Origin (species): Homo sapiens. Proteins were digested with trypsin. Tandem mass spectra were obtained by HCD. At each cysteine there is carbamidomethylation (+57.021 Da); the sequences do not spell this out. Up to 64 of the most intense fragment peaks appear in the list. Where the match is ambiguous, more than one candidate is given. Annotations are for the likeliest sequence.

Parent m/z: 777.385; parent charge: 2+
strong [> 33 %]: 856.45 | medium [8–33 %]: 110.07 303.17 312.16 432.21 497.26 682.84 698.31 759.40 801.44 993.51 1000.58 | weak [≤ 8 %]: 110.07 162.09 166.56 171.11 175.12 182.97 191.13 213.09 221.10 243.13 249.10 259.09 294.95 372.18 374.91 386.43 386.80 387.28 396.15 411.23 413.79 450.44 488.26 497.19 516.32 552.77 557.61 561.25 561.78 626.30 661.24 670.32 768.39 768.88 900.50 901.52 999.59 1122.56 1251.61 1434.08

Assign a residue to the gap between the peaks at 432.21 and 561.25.
The gap is 129.04, which matches glutamate (E), residue mass 129.04.

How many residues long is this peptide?
13 amino acid residues.

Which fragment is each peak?
y8 856.45
y9 993.51
b5 698.31
y9^2+ 497.26
H immonium 110.07
b2 303.17
b3 432.21
y7 759.40
y12^2+ 682.84
internal-LE 243.13
a5 670.32
y1 175.12
y11 1251.61
internal-LEE 372.18
y10 1122.56
y9-H2O^2+ 488.26
p-NH3^2+ 768.88
y10^2+ 561.78
b4 561.25
internal-EE 259.09
p-H2O^2+ 768.39
y11^2+ 626.30
y4 516.32
y10-H2O^2+ 552.77
y3 387.28
internal-EEH 396.15
a1 162.09

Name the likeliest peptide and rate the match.
[Acetyl]-FLEEHPGGEEVLR [very strong]

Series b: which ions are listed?
b2, b3, b4 and b5.

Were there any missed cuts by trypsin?
There are none.